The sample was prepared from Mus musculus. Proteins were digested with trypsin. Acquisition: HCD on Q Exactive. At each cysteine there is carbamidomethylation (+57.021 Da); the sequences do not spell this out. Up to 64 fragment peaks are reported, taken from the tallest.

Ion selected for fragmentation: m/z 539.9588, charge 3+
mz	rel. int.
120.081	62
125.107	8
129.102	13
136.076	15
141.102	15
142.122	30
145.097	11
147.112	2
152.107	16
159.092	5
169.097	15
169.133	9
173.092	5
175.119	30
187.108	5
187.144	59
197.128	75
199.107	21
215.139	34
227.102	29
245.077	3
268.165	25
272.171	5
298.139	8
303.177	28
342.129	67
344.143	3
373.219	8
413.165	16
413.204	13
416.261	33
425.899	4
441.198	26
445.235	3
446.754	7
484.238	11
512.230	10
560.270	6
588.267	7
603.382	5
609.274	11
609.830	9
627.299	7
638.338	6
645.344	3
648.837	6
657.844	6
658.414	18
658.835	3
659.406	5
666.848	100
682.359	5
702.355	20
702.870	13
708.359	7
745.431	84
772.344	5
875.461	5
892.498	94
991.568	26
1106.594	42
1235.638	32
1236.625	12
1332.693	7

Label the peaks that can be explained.
m/z 175.119: y1
m/z 303.177: y2
m/z 416.261: y3
m/z 745.431: y5
m/z 373.219: y5²⁺
m/z 892.498: y6
m/z 446.754: y6²⁺
m/z 991.568: y7
m/z 1106.594: y8
m/z 1235.638: y9
m/z 1332.693: y10
m/z 666.848: y10²⁺
m/z 215.139: b2
m/z 627.299: b6
m/z 657.844: y10-H2O²⁺
m/z 197.128: b2-H2O
m/z 268.165: b3-H2O
m/z 708.359: b7-H2O
m/z 187.144: a2
m/z 141.102: int. AP-CO
m/z 145.097: int. TA-CO
m/z 169.097: int. AP
m/z 173.092: int. TA
m/z 199.107: int. PE-CO
m/z 227.102: int. PE
m/z 245.077: int. ED
m/z 298.139: int. APE
m/z 342.129: int. PED
m/z 344.143: int. EDV
m/z 413.165: int. APED
m/z 441.198: int. PEDV
m/z 588.267: int. PEDVF
m/z 120.081: immonium F

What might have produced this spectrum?
LTAPEDVFSK[GG]LQR
Probability: 0.99